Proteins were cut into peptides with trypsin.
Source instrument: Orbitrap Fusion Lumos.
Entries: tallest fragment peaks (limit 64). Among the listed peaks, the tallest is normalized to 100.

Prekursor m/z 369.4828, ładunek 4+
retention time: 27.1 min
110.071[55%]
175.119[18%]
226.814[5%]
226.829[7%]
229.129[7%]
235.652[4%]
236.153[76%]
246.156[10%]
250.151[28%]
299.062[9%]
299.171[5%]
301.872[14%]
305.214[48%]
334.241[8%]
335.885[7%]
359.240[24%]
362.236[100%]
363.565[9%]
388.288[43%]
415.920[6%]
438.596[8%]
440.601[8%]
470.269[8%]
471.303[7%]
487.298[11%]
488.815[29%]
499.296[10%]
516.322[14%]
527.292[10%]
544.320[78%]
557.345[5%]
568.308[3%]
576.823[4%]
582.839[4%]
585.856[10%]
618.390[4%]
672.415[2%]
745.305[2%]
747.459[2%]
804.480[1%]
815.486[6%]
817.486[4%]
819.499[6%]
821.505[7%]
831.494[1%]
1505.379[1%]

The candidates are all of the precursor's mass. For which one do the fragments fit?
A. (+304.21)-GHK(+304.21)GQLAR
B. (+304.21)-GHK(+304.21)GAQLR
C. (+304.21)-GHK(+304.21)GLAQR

Selected: A, (+304.21)-GHK(+304.21)GQLAR.

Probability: 99%
Fragment matches:
110.071	H immonium
175.119	y1
229.129	y2-NH3
246.156	y2
250.151	b2++
299.171	internal GQL
305.214	cleaved tag
334.241	a1
359.240	y3
362.236	b1
470.269	y4-NH3
471.303	a2
487.298	y4
488.815	y6++
499.296	b2
527.292	y5-NH3
544.320	y5
557.345	y7++
618.390	internal K(+304.21)GQ